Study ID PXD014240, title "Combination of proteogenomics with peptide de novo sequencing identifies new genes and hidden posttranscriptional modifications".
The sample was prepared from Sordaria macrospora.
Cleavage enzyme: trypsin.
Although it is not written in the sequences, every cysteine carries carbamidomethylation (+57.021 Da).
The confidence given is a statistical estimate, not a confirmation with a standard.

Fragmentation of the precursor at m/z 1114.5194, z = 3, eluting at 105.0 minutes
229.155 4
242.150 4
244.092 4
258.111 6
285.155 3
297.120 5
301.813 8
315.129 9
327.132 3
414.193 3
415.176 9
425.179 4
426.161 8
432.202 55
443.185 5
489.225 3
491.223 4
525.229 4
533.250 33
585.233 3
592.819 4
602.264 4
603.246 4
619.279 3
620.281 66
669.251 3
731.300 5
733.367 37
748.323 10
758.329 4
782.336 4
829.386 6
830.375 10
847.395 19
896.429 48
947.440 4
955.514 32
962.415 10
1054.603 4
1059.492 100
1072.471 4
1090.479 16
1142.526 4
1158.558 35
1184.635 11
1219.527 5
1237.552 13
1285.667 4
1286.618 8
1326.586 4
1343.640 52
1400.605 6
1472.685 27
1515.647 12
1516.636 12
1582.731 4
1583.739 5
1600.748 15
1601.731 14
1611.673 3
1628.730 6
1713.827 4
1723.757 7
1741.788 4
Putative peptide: ATGFNEQVDQFYDLLQEGQVYYISTPCR
Confidence: almost certain, 99%
Next best: none in contention
Modifications: only the fixed ones | Calculated mass: 3340.5347 Da | Intensity explained: 81% | Backbone bonds with an ion: 20 of 27 | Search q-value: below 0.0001 | From protein: Replication protein A subunit (SMACR_03113, A0A8S9A2D6) | Location: 225-252 | Taxon: Sordaria macrospora | Order not fixed by the main ion series: A1-N5, E6-Q7, P26-R28
Interpreted peaks: 242.150 -> int(LQ); 244.092 -> int(NE); 285.155 -> int(GQV); 297.120 -> int(QEG-18); 315.129 -> int(QEG); 327.132 -> int(YY); 414.193 -> y3-18; 415.176 -> y3-17; 432.202 -> y3; 443.185 -> int(QEGQ); 491.223 -> b5; 533.250 -> y4; 602.264 -> b6-18; 603.246 -> b6-17; 620.281 -> y5; 731.300 -> b7-17; 733.367 -> y6; 748.323 -> b7; 829.386 -> b8-18; 830.375 -> b8-17; 847.395 -> b8; 896.429 -> y7; 962.415 -> b9; 1059.492 -> y8; 1072.471 -> b10-18; 1090.479 -> b10; 1158.558 -> y9; 1219.527 -> b11-18; 1237.552 -> b11; 1286.618 -> y10; 1343.640 -> y11; 1400.605 -> b12; 1472.685 -> y12; 1515.647 -> b13; 1582.731 -> y13-18; 1583.739 -> y13-18 13C; 1600.748 -> y13; 1628.730 -> b14; 1713.827 -> y14; 1741.788 -> b15